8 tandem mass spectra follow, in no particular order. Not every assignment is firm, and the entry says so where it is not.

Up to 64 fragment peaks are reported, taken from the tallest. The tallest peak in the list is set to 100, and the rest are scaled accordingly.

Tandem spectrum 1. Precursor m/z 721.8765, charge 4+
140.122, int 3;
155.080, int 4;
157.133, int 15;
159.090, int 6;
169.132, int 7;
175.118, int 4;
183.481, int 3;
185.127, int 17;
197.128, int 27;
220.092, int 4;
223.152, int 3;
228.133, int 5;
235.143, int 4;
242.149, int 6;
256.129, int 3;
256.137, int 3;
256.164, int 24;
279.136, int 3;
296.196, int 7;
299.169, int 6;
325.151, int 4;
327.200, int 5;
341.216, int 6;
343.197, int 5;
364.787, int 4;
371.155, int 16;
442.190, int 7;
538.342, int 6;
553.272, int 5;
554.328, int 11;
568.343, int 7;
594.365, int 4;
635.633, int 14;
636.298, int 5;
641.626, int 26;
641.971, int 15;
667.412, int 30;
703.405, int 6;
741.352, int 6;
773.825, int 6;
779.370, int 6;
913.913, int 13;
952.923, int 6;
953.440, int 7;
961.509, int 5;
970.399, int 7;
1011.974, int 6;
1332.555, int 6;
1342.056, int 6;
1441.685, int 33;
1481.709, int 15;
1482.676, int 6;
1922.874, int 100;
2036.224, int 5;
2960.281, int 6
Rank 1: AIAIAAGVPVVPGTDAPITSLHEAHEFSN (90%)
Formula: C129H202N34O41
Calculated monoisotopic mass: 2883.4767 Da
Cleavages seen: 8 of 28
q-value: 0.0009
Species: Homo sapiens
Residues whose order the peaks leave open: A1-I2, I4-G7, P9-V11, P12-A16, P17-L21, H22-F27, S28-N29
Fragment assignments:
155.080 → internal PG
157.133 → a(2)
169.132 → internal VP-CO
185.127 → b(2)
197.128 → internal VP
220.092 → y(2)
228.133 → internal AGV
256.129 → internal PGT
256.164 → b(3)
296.196 → internal VPV
299.169 → internal AAGV
327.200 → internal AIAA
371.155 → internal PGTD
442.190 → internal PGTDA
568.343 → b(7)
641.626 → y(18) 3+
667.412 → b(8)
741.352 → y(13) 2+
953.440 → y(18)-NH3 2+
970.399 → y(8)
1481.709 → y(13)
1922.874 → y(18)

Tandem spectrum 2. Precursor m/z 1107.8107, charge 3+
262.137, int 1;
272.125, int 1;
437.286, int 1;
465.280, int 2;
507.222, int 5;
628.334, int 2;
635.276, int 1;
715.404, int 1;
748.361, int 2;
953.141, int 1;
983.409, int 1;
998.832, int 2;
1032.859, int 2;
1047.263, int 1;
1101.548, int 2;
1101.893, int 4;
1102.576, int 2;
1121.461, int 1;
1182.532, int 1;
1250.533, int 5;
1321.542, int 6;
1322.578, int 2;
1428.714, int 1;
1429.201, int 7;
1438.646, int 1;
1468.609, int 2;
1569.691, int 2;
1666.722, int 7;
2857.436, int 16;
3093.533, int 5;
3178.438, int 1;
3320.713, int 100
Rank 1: STTWSEAQQYLMDNPTFAEDEELQNMDK (90%)
Formula: C141H209N35O54S2
Calculated monoisotopic mass: 3320.4126 Da
Cleavages seen: 10 of 27
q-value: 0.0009
Species: Homo sapiens
Residues whose order the peaks leave open: S1-N14, D20-E22, N25-M26, D27-K28
Fragment assignments:
262.137 → y(2)
272.125 → b(3)-H2O
507.222 → y(4)
635.276 → y(5)
748.361 → y(6)
1121.461 → y(9)
1250.533 → y(10)
1321.542 → y(11)
1468.609 → y(12)
1569.691 → y(13)
1666.722 → y(14)

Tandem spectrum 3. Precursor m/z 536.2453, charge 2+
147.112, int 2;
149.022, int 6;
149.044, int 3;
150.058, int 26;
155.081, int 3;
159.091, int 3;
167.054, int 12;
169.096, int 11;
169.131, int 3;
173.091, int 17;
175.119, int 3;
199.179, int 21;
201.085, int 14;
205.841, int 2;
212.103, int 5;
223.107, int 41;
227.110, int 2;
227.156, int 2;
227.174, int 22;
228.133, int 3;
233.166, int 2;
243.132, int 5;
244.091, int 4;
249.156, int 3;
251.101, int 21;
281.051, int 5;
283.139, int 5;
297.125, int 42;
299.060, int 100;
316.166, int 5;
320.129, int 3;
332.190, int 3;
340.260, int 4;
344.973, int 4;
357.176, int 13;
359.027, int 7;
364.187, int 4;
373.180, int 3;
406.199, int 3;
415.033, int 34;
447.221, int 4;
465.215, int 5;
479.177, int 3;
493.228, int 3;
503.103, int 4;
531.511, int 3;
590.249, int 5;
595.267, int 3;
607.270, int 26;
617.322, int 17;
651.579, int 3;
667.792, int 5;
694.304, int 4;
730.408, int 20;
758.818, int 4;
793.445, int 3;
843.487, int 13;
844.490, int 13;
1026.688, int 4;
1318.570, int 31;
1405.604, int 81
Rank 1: SYLENPAFM (99%)
Formula: C49H70N10O15S
Calculated monoisotopic mass: 1070.4743 Da
Cleavages seen: 6 of 8
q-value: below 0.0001
Species: Homo sapiens
Residues whose order the peaks leave open: S1-Y2, P6-A7
Fragment assignments:
150.058 → y(1)
223.107 → a(2)
251.101 → b(2)
283.139 → internal NPA
297.125 → y(2)
316.166 → internal PAF
357.176 → internal LEN
364.187 → b(3)
406.199 → internal YLE
465.215 → y(4)
493.228 → b(4)
590.249 → b(5)-NH3
607.270 → b(5)

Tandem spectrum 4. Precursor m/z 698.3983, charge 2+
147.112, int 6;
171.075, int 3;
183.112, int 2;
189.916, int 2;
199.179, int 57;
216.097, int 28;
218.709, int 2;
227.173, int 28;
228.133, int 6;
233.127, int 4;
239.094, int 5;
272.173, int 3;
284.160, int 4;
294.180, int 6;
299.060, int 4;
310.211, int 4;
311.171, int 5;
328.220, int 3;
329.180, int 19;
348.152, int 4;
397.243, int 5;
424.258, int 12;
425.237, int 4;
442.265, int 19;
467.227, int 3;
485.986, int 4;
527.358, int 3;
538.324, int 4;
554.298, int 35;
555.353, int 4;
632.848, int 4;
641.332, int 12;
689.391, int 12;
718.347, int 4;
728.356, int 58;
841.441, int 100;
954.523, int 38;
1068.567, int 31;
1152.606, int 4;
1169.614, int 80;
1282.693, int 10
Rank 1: ILTNILSSPYFK (99%)
Formula: C67H106N14O18
Calculated monoisotopic mass: 1394.7810 Da
Cleavages seen: 10 of 11
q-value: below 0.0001
Species: Homo sapiens
Residues whose order the peaks leave open: P9-Y10
Fragment assignments:
147.112 → y(1)
199.179 → a(2)
216.097 → internal TN
227.173 → b(2)
228.133 → internal NI
294.180 → y(2)
310.211 → b(3)-H2O
311.171 → internal LTN-H2O
328.220 → b(3)
329.180 → internal LTN
348.152 → internal SPY
424.258 → b(4)-H2O
425.237 → b(4)-NH3
442.265 → b(4)
538.324 → b(5)-NH3
554.298 → y(4)
555.353 → b(5)
632.848 → y(11)-H2O 2+
641.332 → y(5)
689.391 → precursor-H2O 2+
728.356 → y(6)
841.441 → y(7)
954.523 → y(8)
1068.567 → y(9)
1152.606 → y(10)-NH3
1169.614 → y(10)
1282.693 → y(11)

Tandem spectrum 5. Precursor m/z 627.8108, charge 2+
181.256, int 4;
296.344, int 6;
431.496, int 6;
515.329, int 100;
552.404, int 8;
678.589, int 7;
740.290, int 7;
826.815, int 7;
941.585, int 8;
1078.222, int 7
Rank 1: unknown

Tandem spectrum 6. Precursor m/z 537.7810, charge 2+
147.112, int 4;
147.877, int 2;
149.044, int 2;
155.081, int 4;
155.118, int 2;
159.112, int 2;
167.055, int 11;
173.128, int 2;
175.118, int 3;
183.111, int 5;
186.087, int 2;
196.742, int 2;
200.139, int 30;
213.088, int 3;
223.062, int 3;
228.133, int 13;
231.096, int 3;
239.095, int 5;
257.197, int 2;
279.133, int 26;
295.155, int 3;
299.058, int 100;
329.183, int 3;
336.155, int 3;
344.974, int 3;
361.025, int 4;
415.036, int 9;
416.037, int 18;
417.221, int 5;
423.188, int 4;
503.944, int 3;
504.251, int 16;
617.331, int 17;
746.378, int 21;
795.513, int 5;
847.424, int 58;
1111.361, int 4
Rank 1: NLTELSGGQR (99%)
Formula: C43H75N15O17
Calculated monoisotopic mass: 1073.5465 Da
Cleavages seen: 6 of 9
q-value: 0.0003
Species: Homo sapiens
Residues whose order the peaks leave open: N1-L2, G7-Q9
Fragment assignments:
175.118 → y(1)
186.087 → internal GQ
200.139 → a(2)
213.088 → internal TE-H2O
228.133 → b(2)
231.096 → internal TE
329.183 → b(3)
417.221 → y(4)
504.251 → y(5)
617.331 → y(6)
746.378 → y(7)
847.424 → y(8)

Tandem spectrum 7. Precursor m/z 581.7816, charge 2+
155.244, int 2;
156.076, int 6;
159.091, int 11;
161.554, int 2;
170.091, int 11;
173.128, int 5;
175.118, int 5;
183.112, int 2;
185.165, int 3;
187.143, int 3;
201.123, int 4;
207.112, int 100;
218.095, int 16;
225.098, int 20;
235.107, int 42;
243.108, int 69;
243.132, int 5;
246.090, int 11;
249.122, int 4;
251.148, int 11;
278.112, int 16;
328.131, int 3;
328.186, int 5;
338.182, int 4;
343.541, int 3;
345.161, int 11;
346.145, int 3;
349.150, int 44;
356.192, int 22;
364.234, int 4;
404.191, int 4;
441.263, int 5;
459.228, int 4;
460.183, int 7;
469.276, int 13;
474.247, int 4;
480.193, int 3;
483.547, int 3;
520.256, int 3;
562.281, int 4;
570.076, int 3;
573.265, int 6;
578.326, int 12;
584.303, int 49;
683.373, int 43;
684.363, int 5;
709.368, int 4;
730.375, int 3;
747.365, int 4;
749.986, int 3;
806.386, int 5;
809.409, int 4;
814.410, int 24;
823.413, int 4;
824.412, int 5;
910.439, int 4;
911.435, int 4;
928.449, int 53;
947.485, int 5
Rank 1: AYNMVDIIHS (99%)
Formula: C51H79N13O16S
Calculated monoisotopic mass: 1161.5488 Da
Cleavages seen: 7 of 9
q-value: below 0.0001
Species: Homo sapiens
Residues whose order the peaks leave open: A1-Y2, H9-S10
Fragment assignments:
207.112 → a(2)
218.095 → internal NM-CO
225.098 → y(2)-H2O
235.107 → b(2)
243.108 → y(2)
246.090 → internal NM
251.148 → internal IH
278.112 → internal YN
328.186 → internal VDI
338.182 → y(3)-H2O
345.161 → internal NMV
346.145 → internal MVD
349.150 → b(3)
356.192 → y(3)
364.234 → internal IIH
459.228 → internal MVDI
460.183 → internal NMVD
469.276 → y(4)
480.193 → b(4)
520.256 → b(9)-H2O 2+
573.265 → precursor-NH3 2+
584.303 → y(5)
683.373 → y(6)
814.410 → y(7)
910.439 → y(8)-H2O
911.435 → y(8)-NH3
928.449 → y(8)

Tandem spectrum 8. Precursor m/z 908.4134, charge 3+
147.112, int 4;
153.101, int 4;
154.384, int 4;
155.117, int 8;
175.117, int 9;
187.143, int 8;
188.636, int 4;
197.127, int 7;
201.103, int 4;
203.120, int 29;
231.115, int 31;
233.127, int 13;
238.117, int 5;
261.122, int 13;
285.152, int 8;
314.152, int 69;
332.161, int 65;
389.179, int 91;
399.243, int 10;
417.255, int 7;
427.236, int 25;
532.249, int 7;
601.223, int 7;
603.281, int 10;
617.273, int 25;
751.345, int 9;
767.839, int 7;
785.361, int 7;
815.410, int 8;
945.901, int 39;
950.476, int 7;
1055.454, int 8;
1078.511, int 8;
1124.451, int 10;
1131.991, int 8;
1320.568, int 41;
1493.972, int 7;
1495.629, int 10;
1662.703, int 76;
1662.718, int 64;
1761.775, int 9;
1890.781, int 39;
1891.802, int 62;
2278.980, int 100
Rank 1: VMTIPYQPMPASSPVIC[Glutathione]AGGQDR (85%); or another sequence or form (15%)
Formula: C114H183N31O38S4
Calculated monoisotopic mass: 2722.2223 Da
Cleavages seen: 11 of 22
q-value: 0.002
Species: Homo sapiens
Residues whose order the peaks leave open: V1-M2, P5-Q7, P8-M9, P10-S13, P14-V15, I16-C17, G20-D22
Fragment assignments:
175.117 → y(1)
197.127 → internal PV
203.120 → a(2)
231.115 → b(2)
233.127 → internal PY-CO
238.117 → y(4) 2+
261.122 → internal PY
314.152 → b(3)-H2O
332.161 → b(3)
389.179 → internal PYQ
427.236 → b(4)-H2O
532.249 → y(5)
603.281 → y(6)
617.273 → internal PYQPM
815.410 → b(7)-H2O
945.901 → y(16) 2+
1124.451 → y(8)
1320.568 → y(10)
1662.718 → y(14)
1890.781 → y(16)
2278.980 → y(19)

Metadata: Sampled organism(s): Homo sapiens. HCT116 cells, doxorubicin 1 µM and biotin 50 µM for 24 h, RIPA lysis, streptavidin bead enrichment of biotinylated proteins, on-bead trypsin digestion, label-free LC-MS/MS on Q Exactive (HCD). The protein sample was treated with trypsin for digestion. Instrument = Q Exactive. Peaks come from MaxQuant's processed lists, in which most multiply charged fragments are given as 1+.